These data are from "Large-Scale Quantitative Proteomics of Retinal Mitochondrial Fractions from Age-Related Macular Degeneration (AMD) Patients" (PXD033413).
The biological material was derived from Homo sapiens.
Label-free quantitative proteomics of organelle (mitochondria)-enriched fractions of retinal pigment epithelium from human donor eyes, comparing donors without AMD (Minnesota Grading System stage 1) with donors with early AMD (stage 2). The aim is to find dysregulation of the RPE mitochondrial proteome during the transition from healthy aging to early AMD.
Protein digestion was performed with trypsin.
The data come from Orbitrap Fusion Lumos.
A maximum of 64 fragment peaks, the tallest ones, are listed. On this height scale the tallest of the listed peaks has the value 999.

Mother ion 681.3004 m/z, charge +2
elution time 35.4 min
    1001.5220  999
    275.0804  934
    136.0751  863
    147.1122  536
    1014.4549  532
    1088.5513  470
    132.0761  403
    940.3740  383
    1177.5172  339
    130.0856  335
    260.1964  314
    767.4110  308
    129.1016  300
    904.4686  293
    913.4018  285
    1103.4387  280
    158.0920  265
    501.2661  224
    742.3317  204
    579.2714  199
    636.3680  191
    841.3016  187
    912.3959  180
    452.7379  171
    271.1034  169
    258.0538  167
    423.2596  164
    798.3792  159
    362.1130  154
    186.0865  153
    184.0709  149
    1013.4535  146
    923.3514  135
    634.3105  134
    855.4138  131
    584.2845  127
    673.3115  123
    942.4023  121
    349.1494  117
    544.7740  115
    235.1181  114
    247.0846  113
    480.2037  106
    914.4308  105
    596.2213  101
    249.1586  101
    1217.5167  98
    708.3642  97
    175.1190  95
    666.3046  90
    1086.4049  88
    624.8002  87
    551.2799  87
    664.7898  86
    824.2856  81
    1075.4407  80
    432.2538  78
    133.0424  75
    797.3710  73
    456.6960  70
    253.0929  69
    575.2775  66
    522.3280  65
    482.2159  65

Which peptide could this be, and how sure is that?
NAYTDYSDSVAR
Assignment confidence: 99%

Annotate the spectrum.
136.0751,immonium Y
158.0920,a2
175.1190,y1
186.0865,b2
349.1494,b3
432.2538,y4
456.6960,y8++
634.3105,y6
797.3710,y7
912.3959,y8
1013.4535,y9
Probably co-isolated: NC[Carbamidomethyl]SPHMNVYLK/2 at m/z 681.82, with y1 147.1122, y2 260.1964, b2 275.0804, b3 362.1130, y3 423.2596, y4 522.3280, b5 596.2213, y5 636.3680, y6 767.4110, b7 841.3016, y7 904.4686, b8 940.3740, y8 1001.5220, y9 1088.5513, b9 1103.4387